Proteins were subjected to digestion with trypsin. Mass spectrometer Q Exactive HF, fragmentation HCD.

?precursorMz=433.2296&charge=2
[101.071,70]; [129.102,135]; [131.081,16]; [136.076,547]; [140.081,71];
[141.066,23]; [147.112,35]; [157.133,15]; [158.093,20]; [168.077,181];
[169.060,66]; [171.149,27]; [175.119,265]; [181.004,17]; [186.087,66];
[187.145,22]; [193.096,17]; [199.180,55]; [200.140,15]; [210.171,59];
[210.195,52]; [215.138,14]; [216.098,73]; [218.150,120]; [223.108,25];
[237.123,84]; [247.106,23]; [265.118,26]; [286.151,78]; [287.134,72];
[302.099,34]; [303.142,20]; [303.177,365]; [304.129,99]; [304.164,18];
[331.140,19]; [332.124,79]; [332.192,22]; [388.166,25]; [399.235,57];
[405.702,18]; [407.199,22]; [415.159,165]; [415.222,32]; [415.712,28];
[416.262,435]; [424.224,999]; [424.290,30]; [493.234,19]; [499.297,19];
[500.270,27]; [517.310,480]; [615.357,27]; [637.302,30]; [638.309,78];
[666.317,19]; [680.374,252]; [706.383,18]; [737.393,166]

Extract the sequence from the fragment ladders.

Precursor m/z 433.2296, charge 2+, neutral mass 864.445 Da.

y series (read from the C-terminus; start 19.018, water plus a proton):
y1 175.119: +156.101 = R
y2 303.177: +128.058 = Q
y3 416.262: +113.085 = L/I
y4 517.310: +101.048 = T
y5 680.374: +163.064 = Y
y6 737.393: +57.019 = G
Going from the last y ion to the whole peptide (MH+): 128.06 = Q

The peptide that matches is QGYTLQR, with a calculated mass of 864.445 Da. The steps do not tell L from I, so the letters chosen there are not shown by the ladders.

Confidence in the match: 99%
Labelled peaks: y(1) (175.119), y(2) (303.177), y(3) (416.262), y(4) (517.310), y(5) (680.374), y(6) (737.393), b(2) (186.087), y(2)-NH3 (286.151), y(3)-NH3 (399.235), y(4)-H2O (499.297), b(2)-H2O (168.077), b(2)-NH3 (169.060), b(3)-H2O (331.140), b(3)-NH3 (332.124), a(1) (101.071), a(2) (158.093), p-H2O++ (424.224), internal TL-CO (187.145), internal TL (215.138), internal YT-CO (237.123), internal YT-H2O (247.106), internal YT (265.118), immonium Y (136.076)